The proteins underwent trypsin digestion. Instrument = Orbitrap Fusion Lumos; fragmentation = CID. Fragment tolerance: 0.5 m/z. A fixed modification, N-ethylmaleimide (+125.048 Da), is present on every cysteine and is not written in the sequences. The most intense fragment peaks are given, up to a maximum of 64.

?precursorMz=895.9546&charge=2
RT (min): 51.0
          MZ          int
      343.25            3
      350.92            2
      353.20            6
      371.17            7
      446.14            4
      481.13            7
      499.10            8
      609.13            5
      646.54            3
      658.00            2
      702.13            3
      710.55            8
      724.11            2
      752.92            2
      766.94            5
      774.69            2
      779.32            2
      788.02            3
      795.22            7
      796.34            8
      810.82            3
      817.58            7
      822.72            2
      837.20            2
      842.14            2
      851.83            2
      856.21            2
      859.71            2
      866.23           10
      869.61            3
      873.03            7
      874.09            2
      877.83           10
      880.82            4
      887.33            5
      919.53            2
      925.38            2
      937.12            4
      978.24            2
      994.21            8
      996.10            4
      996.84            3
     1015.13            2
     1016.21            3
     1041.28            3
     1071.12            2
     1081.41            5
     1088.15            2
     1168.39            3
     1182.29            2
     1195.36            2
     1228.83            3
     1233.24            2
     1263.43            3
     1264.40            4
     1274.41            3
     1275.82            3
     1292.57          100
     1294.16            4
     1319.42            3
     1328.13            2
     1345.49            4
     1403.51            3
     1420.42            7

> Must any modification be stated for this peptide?
None to report.

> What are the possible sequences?
1. GVTLQPNSGAAGEYTGLR: 99%

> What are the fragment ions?
- y13, 1292.57
- y8, 866.23
- y14^2+ or b7, 710.55
- b5, 499.10
- y10, 994.21
- y7, 795.22
- y14, 1420.42
- b4, 371.17
- b5-18, 481.13
- y5, 609.13
- y11, 1081.41
- b14, 1345.49
- y4, 446.14
- y14-17, 1403.51
- y13-18, 1274.41
- b8-18, 779.32
- b13, 1182.29
- b11-18, 978.24
- b10, 925.38
- b9-17, 837.20

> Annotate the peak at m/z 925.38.
The peak at m/z 925.38 belongs to b10, i.e. the first 10 residues (GVTLQPNSGA), charge 1+.

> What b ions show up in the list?
b4, b5, b10, b13 and b14.

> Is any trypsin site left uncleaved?
No missed cleavages.